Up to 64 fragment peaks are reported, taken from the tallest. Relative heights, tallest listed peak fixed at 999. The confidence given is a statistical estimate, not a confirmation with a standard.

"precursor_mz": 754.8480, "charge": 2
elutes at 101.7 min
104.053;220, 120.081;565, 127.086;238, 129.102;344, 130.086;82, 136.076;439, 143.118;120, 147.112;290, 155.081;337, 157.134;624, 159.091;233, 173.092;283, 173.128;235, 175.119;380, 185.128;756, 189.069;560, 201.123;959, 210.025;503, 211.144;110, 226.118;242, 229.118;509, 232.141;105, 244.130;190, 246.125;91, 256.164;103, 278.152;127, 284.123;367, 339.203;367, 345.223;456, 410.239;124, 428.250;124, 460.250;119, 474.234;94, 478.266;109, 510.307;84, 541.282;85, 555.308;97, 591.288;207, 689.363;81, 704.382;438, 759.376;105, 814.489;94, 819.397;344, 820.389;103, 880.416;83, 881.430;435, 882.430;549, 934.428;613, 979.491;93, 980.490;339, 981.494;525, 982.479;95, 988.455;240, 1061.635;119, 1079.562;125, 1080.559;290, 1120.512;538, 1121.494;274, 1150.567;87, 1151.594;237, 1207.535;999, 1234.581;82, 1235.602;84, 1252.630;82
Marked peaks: 104.053 M immonium | 159.091 W immonium | 175.119 y1 | 189.069 b2 | 232.141 y2 | 345.223 y3 | 460.250 y4 | 591.288 y5 | 704.382 y6 | 819.397 y7 | 934.428 y8 | 1120.512 y9 | 1207.535 y10
Proposed peptide: MGISWDDLMDLGR (very strong)
Modifications: none; Calculated monoisotopic mass: 1507.6799 Da; Precursor error: +1.0 ppm; Share of listed intensity explained: 29%; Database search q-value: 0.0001

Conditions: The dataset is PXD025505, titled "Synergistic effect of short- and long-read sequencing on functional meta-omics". Conditions of this sample: organism: human gut metagenome; material: feces; clinical group: healthy; extract: protein fraction from sequential DNA/RNA/protein extraction, in-gel tryptic digest. Digestion was done with trypsin. Analysis was carried out on Q Exactive HF.